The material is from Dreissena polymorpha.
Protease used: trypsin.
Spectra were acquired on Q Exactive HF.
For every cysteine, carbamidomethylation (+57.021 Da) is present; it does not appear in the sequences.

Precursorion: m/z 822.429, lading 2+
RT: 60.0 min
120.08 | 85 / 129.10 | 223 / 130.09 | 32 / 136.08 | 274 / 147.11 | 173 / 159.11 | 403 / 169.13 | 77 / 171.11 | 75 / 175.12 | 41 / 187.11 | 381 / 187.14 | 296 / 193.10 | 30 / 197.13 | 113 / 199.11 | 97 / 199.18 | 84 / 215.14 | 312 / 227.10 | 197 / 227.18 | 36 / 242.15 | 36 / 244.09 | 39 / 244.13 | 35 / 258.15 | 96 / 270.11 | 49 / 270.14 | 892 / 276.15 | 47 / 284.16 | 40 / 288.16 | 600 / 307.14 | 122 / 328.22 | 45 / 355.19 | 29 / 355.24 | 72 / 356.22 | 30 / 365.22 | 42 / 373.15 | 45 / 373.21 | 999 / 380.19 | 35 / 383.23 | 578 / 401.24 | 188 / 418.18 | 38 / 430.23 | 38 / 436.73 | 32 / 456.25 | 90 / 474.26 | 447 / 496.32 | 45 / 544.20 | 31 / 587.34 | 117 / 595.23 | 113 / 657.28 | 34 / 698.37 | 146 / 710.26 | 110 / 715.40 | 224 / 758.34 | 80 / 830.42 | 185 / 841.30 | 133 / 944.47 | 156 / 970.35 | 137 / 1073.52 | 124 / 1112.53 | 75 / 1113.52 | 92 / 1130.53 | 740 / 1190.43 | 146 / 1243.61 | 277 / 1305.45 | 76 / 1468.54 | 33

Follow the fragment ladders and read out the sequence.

The precursor ion at m/z 822.429 carries charge 2+, so its neutral mass is 1642.843 Da.

y ladder (C-terminus first), start = water + proton (19.018):
y1 147.11: +128.09 = K
y2 276.15: +129.04 = E
y3 373.21: +97.06 = P
y4 474.26: +101.05 = T
y5 587.34: +113.08 = L/I
y6 715.40: +128.06 = Q
y7 830.42: +115.02 = tentatively D
y8 944.47: +114.05 = N
y9 1073.52: +129.05 = E
y10 1130.53: +57.01 = G
y11 1243.61: +113.08 = L/I
Last y ion to MH+: 400.24 = a gap that this step does not resolve

The b ions, taken from the N-terminus, build up from a proton (1.007):
b2 187.11: +186.10 = a gap, perhaps S + V
b3 288.16: +101.05 = T
b4 401.24: +113.08 = L/I

Together the steps give <gap 186.10>TLLGEN<gap 115.02>QLTPEK, with each open stretch written as its mass. Read L as L or I.

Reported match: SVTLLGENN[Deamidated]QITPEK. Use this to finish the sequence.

SV weighs 186.100, for the gap of 186.10.
N[Deamidated] weighs 115.027, for the gap of 115.02.
Total: 1642.841 Da calculated, 1642.843 Da from the precursor.

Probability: 0.98
What each peak is: y3+ (373.21); b3-H2O+ (270.14); y10+ (1130.53); b3+ (288.16); b4-H2O+ (383.23); y4+ (474.26); a2+ (159.11); b2+ (187.11); int TL (215.14); int TL-CO (187.14); y11+ (1243.61); y6+ (715.40); y1-H2O+ (129.10); int PE (227.10); b4+ (401.24); y7+ (830.42); y1+ (147.11); y8+ (944.47); y6-NH3+ (698.37); y9+ (1073.52); y5+ (587.34); int TL-H2O (197.13); int TP (199.11); y2-H2O+ (258.15); y10-NH3+ (1113.52); y4-H2O+ (456.25); int LL-CO (199.18); int LG (171.11); y10-H2O+ (1112.53); y2+ (276.15); b5-H2O+ (496.32); int TLL (328.22); int EN (244.09); int LL (227.18); int QI (242.15); y1-NH3+ (130.09)